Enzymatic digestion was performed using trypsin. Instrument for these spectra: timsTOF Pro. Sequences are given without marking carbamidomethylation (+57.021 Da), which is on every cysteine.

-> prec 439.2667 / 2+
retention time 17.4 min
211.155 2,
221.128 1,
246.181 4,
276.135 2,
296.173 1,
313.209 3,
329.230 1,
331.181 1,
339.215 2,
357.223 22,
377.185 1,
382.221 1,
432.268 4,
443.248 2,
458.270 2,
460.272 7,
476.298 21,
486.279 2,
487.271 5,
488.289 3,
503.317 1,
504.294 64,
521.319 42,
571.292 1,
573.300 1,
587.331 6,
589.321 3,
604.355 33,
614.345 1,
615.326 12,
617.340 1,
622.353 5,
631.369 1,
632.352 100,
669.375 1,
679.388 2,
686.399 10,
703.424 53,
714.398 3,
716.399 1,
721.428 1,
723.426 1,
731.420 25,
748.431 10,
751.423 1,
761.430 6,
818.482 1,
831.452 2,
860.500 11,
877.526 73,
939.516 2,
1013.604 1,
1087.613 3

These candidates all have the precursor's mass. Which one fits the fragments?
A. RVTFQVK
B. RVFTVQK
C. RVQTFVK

A; RVTFQVK.

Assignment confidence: 0.99
Identified fragments: 246.181 (y2); 276.135 (int. FQ); 329.230 (a3); 339.215 (b3-H2O); 357.223 (b3); 377.185 (int. TFQ); 476.298 (a4); 486.279 (b4-H2O); 487.271 (b4-NH3); 504.294 (b4); 604.355 (a5); 614.345 (b5-H2O); 615.326 (b5-NH3); 622.353 (y5); 632.352 (b5); 703.424 (y6-H2O); 714.398 (b6-NH3); 721.428 (y6); 731.420 (b6); 877.526 (prec)